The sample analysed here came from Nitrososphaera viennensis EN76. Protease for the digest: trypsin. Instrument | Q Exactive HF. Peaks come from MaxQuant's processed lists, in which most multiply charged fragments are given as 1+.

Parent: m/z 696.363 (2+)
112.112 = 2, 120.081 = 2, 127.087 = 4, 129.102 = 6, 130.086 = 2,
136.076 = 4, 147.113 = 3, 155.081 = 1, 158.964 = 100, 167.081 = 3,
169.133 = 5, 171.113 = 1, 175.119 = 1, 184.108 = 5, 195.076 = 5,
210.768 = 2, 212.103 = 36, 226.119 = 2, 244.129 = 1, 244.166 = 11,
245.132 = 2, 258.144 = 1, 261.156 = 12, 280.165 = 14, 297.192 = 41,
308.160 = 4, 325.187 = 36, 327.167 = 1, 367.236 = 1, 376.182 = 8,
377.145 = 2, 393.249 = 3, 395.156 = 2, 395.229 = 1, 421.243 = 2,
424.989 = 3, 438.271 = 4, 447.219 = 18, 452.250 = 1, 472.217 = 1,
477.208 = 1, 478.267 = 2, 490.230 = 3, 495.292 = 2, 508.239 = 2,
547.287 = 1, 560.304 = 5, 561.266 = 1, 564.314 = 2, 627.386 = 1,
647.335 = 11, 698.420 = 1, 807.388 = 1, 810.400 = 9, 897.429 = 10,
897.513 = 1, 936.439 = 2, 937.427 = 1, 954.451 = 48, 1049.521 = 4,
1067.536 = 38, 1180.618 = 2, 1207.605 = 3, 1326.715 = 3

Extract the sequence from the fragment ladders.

The precursor, m/z 696.363 with charge state 2+, has neutral mass 1390.711 Da.

From a start of water plus a proton (19.018), the y ions read from the C-terminal end:
y1 147.113: +128.095 = K
y2 261.156: +114.043 = N
y3 376.182: +115.026 = D
y4 447.219: +71.037 = A
y5 560.304: +113.085 = L/I
y6 647.335: +87.031 = S
y7 810.400: +163.065 = Y
y8 897.429: +87.029 = S
y9 954.451: +57.022 = G
y10 1067.536: +113.085 = L/I
y11 1180.618: +113.082 = L/I
Whole peptide (MH+) minus the last y ion: 211.10 = perhaps N + P (order unknown)

b series, reading in from the N-terminus, initial value a proton (1.007):
b? 155.081: +154.074 = perhaps G + P (order unknown)
b? 212.103: +57.022 = G
b? 325.187: +113.084 = L/I
b? 438.271: +113.084 = L/I
b? 495.292: +57.021 = G

These steps get as far as <154.074>GLLGSYSLADNK, leaving the gaps open. L = Leu or Ile.

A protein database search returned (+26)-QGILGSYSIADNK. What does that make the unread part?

- (+26)-Q: calculated 154.074, observed 154.074
The whole peptide comes to 1390.709 Da, against 1390.711 measured.

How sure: 90%
Fragment matches:
y9	954.451
a3	297.192
y10	1067.536
b3	325.187
b2	212.103
y4	447.219
y2	261.156
y6	647.335
y8	897.429
y7	810.400
y3	376.182
y1-H2O	129.102
b2-NH3	195.076
y5	560.304
a2	184.108
y10-H2O	1049.521
Y immonium	136.076
b4	438.271
b3-NH3	308.160
a1	127.087
y1	147.113
b4-NH3	421.243
b5-NH3	478.267
y9-H2O	936.439
y11	1180.618
b6-H2O	564.314
int GSYS	395.156
b5	495.292
y1-NH3	130.086
int GI	171.113
y9-NH3	937.427
int LGS	258.144
y2-NH3	244.129
b1	155.081